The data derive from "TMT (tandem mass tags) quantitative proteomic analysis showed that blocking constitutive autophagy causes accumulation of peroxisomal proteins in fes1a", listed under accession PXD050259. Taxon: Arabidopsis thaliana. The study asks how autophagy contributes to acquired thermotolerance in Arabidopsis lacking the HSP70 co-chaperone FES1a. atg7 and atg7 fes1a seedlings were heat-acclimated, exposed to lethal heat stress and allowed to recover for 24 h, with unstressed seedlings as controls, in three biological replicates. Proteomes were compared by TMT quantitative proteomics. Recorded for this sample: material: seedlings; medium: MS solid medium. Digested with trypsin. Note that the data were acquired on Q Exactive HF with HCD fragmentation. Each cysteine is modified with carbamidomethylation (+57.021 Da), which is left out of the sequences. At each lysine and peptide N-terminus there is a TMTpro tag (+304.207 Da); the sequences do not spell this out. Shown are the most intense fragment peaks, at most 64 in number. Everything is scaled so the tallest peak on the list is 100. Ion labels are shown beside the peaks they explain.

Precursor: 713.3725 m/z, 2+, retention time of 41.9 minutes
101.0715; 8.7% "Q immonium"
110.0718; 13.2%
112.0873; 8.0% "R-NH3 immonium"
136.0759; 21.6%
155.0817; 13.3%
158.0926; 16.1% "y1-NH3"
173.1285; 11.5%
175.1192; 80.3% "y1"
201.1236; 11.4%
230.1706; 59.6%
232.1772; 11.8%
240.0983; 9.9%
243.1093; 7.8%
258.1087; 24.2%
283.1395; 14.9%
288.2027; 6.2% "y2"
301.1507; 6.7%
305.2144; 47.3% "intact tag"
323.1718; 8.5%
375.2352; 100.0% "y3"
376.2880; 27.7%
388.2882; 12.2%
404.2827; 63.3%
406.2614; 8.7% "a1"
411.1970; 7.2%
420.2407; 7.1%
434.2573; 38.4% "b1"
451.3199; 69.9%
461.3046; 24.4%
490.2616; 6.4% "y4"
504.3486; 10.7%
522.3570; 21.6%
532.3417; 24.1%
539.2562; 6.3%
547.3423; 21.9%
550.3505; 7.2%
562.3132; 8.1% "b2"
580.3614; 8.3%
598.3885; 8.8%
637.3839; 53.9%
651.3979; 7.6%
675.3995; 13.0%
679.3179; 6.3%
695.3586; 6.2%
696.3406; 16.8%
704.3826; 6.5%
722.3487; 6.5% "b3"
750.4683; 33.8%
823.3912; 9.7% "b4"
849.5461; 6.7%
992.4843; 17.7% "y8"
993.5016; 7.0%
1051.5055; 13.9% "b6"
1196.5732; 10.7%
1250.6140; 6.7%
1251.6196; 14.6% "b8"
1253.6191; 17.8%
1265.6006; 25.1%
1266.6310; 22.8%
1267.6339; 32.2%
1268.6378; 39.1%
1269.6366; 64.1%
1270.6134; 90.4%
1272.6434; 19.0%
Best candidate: EQCTLDSIR (firm, 99%)
Chemical formula: C52[13C]7H101N15[15N]2O21S
Bonds covered: 8 of 8
Precursor neutral mass: 1424.730 Da
Order taken from the database: none